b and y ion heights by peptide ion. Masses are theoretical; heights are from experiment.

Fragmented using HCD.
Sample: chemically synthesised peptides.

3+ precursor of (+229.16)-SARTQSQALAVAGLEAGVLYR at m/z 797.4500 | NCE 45
175.119	92	y1
272.674	9	b3++
317.202	11	b1
323.198	5	b4++
338.182	14	y2
387.227	4	b5++
388.239	10	b2
430.743	13	b6++
451.266	9	y3
494.772	81	b7++
530.291	100	b8++
544.340	5	b3
550.335	6	y4
586.833	78	b9++
607.356	15	y5
622.351	84	b10++
645.388	5	b4
671.886	35	b11++
678.393	51	y6
707.404	20	b12++
735.915	34	b13++
773.447	5	b5
792.457	5	b14++
807.436	22	y7
860.479	16	b6
920.520	14	y8
977.541	39	y9
988.537	20	b7
1048.579	55	y10
1059.574	27	b8
1147.647	14	y11
1172.658	11	b9
1218.684	26	y12
1243.696	10	b10
1331.768	10	y13

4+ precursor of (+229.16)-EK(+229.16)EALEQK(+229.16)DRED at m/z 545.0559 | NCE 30
134.045	3	y1
263.087	2	y2
358.739	6	b2++
359.213	4	b1
419.188	32	y3
423.260	13	b3++
458.779	15	b4++
510.270	33	y6++
515.321	16	b5++
548.669	12	b8+++
574.791	3	y7++
579.842	31	b6++
587.012	100	b9+++
607.004	6	y11+++
631.333	4	y8++
666.852	7	y9++
731.373	3	y10++

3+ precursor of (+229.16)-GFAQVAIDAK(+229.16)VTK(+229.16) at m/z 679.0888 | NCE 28
287.192	3	b1
376.276	6	y1
434.260	4	b2
467.328	3	y4++
477.323	8	y2
502.847	100	y5++
505.297	3	b3
560.361	7	y6++
576.392	7	y3
616.903	5	y7++
633.356	6	b4
652.421	11	y8++
701.955	5	y9++
730.437	11	b10++
732.424	7	b5
765.985	5	y10++
779.971	6	b11++
801.503	6	y11++
803.461	4	b6
830.495	5	b12++
875.037	2	y12++
916.545	3	b7
1031.572	18	b8

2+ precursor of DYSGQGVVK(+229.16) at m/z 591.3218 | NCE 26
279.098	17	b2
366.130	11	b3
376.276	46	y1
380.250	4	y5++
423.151	4	b4
452.277	15	y7++
475.344	100	y2
533.808	2	y8++
551.210	15	b5
574.413	22	y3
608.231	11	b6
631.434	88	y4
707.299	13	b7
759.493	12	y5
806.368	4	b8
816.514	21	y6
903.546	6	y7

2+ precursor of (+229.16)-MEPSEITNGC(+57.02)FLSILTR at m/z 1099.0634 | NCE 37
175.119	36	y1
276.167	6	y2
361.211	81	b1
389.251	10	y3
490.253	100	b2
502.335	6	y4
587.306	5	b3
589.367	15	y5
674.338	9	b4
702.451	9	y6
849.519	8	y7
916.465	33	b6
1009.550	9	y8
1017.512	11	b7
1066.571	20	y9
1131.555	9	b8
1180.614	16	y10
1188.577	8	b9
1281.662	31	y11
1348.607	9	b10
1394.746	21	y12
1495.676	5	b11
1523.789	8	y13
1610.821	9	y14
1707.873	77	y15
1836.916	9	y16

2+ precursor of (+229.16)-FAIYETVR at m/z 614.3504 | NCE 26
175.119	88	y1
334.174	9	y5++
375.235	84	y3
377.239	49	b1
448.276	14	b2
561.360	24	b3
667.341	33	y5
724.423	22	b4
780.425	27	y6
851.462	72	y7
853.466	100	b5
954.513	55	b6
1053.582	42	b7

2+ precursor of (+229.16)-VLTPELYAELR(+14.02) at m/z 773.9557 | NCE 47
189.135	83	y1
302.219	58	y2
329.239	100	b1
431.261	2	y3
442.323	52	b2
502.298	4	y4
543.370	40	b3
665.362	4	y5
769.466	37	b5
778.446	7	y6
882.550	13	b6
907.488	2	y7
1004.541	8	y8
1045.613	2	b7
1105.589	2	y9
1218.673	3	y10

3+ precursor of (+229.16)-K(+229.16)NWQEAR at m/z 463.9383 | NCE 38
175.119	87	y1
246.156	92	y2
294.218	10	b1++
351.239	23	b2++
444.279	31	b3++
503.257	10	y4
508.308	49	b4++
572.829	100	b5++
608.348	26	b6++
689.337	8	y5
803.379	13	y6

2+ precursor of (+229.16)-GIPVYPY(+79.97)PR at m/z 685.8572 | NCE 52
175.119	21	y1
272.172	21	y2
287.192	100	b1
400.276	59	b2
497.328	7	b3
596.397	15	b4
612.254	10	y4
759.460	1	b5
775.317	3	y5
971.439	1	y7

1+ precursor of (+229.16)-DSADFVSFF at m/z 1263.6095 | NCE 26
345.197	9	b1
432.229	5	b2
503.266	9	b3
618.293	67	b4
765.362	62	b5
864.430	100	b6
951.462	53	b7
1098.531	35	b8